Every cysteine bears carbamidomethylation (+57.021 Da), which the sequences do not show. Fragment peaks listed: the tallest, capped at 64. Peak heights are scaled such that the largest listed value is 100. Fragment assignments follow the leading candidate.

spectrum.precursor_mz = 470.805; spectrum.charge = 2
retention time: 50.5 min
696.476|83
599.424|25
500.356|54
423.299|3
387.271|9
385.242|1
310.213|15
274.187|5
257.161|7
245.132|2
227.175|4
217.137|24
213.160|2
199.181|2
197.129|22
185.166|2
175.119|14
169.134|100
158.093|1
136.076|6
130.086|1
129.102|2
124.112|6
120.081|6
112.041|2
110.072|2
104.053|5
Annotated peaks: y1 175.12; y2 274.19; y3 387.27; y4 500.36; y5 599.42; y6 696.48; b2 245.13; y1-NH3 158.09; y2-NH3 257.16; a2 217.14; int(PV-CO) 169.13; int(VL-CO) 185.17; int(PV) 197.13; int(LI-CO) 199.18; int(VL) 213.16; int(LI) 227.18; int(PVL) 310.21; int(PVLI) 423.30; M immonium 104.05
Candidates:
* LMPVLIVR | firm
Calculated monoisotopic mass: 939.5939 Da | Cleavages seen: 6 of 7 | Residues the ladder does not order: L1-M2

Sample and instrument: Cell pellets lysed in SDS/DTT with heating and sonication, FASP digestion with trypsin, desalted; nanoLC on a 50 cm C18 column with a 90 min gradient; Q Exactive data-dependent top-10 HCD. Digestion protease: trypsin. Instrument of acquisition: Q Exactive.